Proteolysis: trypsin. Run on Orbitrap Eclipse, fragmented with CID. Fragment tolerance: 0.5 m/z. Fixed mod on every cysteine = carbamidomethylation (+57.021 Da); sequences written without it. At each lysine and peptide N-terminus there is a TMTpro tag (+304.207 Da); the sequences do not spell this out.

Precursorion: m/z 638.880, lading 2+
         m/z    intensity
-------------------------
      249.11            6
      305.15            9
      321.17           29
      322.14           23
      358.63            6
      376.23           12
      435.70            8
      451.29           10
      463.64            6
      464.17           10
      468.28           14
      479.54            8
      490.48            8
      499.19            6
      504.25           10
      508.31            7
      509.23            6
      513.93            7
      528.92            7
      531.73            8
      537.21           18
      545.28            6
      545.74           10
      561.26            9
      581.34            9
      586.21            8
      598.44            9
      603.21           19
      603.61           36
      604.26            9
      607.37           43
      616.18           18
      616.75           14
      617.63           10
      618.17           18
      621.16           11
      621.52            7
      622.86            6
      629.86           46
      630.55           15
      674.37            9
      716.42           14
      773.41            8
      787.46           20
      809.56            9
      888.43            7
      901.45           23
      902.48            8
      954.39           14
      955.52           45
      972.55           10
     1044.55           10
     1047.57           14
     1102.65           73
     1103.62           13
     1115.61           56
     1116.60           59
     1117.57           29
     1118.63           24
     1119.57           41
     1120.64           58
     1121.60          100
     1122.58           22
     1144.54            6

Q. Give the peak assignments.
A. 1102.65: b8 | 629.86: precursor-H2O(2+) | 901.45: y8 | 787.46: b5 | 603.21: b3 | 716.42: b4 | 1103.62: b8 M+1 | 376.23: b1 | 504.25: b2 | 451.29: y8(2+) | 561.26: y5 | 674.37: y6 | 773.41: y7 | 902.48: y8 M+1 | 586.21: b3-NH3 | 888.43: b6

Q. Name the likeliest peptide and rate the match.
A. AQVLATVDR
Confidence: 0.99

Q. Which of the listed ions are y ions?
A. y5, y6, y7 and y8.